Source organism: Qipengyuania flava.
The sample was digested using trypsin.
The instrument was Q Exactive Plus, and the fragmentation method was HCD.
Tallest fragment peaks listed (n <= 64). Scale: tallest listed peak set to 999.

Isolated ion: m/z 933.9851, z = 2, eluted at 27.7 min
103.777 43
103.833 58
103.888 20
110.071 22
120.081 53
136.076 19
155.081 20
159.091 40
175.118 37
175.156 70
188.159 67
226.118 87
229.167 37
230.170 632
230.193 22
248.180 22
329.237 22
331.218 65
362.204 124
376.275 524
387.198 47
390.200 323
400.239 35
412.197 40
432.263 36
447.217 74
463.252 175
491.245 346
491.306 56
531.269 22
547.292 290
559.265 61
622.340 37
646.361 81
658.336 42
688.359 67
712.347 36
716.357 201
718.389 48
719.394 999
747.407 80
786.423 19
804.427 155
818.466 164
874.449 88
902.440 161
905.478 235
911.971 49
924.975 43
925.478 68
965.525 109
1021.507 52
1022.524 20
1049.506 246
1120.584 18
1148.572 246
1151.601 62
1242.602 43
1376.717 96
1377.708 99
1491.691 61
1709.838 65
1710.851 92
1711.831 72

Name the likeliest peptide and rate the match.
(tmt)-C(cam)TPQWFVPMDK(tmt) 99%

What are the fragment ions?
imm(F) = 120.08, imm(W) = 159.09, int PQ = 226.12, cleaved tag = 230.17, a1 = 362.20, y1 = 376.28, b1 = 390.20, int PQW = 412.20, a2 = 463.25, b2 = 491.25, y2 = 491.31, int PQWF = 559.27, y3 = 622.34, int PQWFV = 658.34, a4 = 688.36, b4 = 716.36, y4 = 719.39, y5 = 818.47, b5 = 902.44, precursor-H2O++ = 924.98, precursor-NH3++ = 925.48, y6 = 965.53, a6 = 1021.51, b6 = 1049.51, a7 = 1120.58, b7 = 1148.57, y7 = 1151.60, y9 = 1376.72, b10 = 1491.69

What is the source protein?
Isoleucine--tRNA ligase (ileS, A0A3T1CEP5), residues 455 to 465.

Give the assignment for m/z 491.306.
m/z 491.306: y2, the last 2 residues (DK), charge 1+.

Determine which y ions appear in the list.
y1, y2, y3, y4, y5, y6, y7 and y9.